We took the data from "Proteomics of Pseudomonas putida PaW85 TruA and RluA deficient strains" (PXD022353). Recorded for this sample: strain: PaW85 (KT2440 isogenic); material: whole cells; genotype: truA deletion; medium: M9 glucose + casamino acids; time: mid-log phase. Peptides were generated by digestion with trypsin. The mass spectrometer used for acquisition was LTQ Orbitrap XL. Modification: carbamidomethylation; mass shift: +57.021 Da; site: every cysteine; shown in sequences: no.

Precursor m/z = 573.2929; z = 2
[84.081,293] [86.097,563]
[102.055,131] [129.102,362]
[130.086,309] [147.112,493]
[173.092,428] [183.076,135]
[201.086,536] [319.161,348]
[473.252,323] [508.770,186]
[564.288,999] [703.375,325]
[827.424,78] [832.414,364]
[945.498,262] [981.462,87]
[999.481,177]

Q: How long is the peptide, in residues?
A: 10 residues in total.

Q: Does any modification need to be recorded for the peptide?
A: No, nothing to report.

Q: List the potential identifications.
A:
1. EALELRDGDK | firm

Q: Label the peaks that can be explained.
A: 147.112 y1 | 319.161 y3 | 703.375 y6 | 832.414 y7 | 945.498 y8 | 473.252 y8++ | 508.770 y9++ | 201.086 b2 | 827.424 b7 | 999.481 b9 | 129.102 y1-H2O | 130.086 y1-NH3 | 183.076 b2-H2O | 981.462 b9-H2O | 102.055 a1 | 173.092 a2 | 564.288 prec-H2O++ | 84.081 immonium K-NH3 | 86.097 immonium L/I

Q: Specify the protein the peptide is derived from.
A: Enolase (eno, Q88MF9), residues 47 to 56.

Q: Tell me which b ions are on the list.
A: b2, b7 and b9.